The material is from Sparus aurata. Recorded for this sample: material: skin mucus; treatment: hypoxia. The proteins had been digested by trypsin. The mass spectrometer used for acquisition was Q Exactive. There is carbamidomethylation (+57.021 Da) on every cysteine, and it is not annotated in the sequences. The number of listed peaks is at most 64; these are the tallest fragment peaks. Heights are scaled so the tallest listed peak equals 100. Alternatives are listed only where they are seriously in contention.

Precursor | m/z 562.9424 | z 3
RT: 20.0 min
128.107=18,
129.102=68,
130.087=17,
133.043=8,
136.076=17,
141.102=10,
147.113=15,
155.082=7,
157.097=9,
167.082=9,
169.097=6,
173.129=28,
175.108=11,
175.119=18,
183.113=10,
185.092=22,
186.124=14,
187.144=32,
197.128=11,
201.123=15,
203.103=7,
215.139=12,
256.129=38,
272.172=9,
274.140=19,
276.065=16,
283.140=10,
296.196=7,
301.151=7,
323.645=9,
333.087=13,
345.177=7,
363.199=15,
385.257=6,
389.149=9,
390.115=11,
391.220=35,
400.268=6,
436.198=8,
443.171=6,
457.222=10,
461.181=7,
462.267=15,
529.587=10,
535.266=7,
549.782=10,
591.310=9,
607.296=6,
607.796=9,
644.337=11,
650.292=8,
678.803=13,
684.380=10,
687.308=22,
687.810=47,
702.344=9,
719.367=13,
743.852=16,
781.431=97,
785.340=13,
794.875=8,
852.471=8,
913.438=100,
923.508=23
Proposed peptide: VTICDGKPGDEDRPK [very high]
Chemical formula: C69H115N21O26S
Monoisotopic mass: 1685.8043 Da
Precursor error: +0.6 ppm
Explained intensity: 37%
Protein's organism: Sparus aurata
Neutral mass: 1685.805 Da
Residues whose order the peaks leave open: V1-T2, G6-K7, P8-D10, E11-D12, R13-P14
Matched peaks:
129.10 y1-H2O
130.09 y1-NH3
133.04 imm. C(cam)
147.11 y1
173.13 a2
183.11 b2-H2O
201.12 b2
296.20 b3-H2O
301.15 int(DGK)
333.09 int(CDG)
389.15 int(ICD)
400.27 y3
457.22 y8 2+
461.18 int(CDGK)
549.78 y10 2+
607.30 y11 2+
644.34 y5
678.80 y12-NH3 2+
687.31 y12 2+
743.85 y13 2+
913.44 y8